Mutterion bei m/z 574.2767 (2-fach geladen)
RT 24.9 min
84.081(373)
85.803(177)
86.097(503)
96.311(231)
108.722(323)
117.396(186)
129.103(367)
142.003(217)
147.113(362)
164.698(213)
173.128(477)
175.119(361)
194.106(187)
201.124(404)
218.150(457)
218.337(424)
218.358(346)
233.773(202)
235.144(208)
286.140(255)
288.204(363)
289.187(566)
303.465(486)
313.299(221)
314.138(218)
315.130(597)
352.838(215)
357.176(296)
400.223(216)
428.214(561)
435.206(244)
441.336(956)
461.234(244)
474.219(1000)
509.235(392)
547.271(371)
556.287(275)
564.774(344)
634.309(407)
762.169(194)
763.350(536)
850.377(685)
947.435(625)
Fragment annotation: 147.113 is y1 +K; 547.271 is y5; 634.309 is y6 +S; 763.350 is y7 +E; 850.377 is y8 +S; 947.435 is y9 +P; 474.219 is y9^2; 201.124 is b2 +LS; 129.103 is y1-H2O; 173.128 is a2; 314.138 is internal-PSE; 84.081 is imm. K-NH3; 86.097 is imm. L/I
What it could be:
1. LSPSESPESSK [firm]
Chemical formula: C47H78N12O21
Calculated monoisotopic mass: 1146.5404 Da
Mass error: -1.4 ppm
Intensity explained: 39%
Backbone bonds with an ion: 6 of 10
Organism: Drosophila melanogaster
Observed mass: 1146.539 Da
Order not shown by the fragments: L1-S2, P7-S10

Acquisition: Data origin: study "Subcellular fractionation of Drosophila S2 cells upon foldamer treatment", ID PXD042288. Sample species: Drosophila melanogaster. Sample conditions: material: cultured cells; medium: Schneider's Drosophila medium; time: 48 h. Digestion enzyme: trypsin. Fragmentation was carried out by HCD, with Q Exactive HF as the instrument.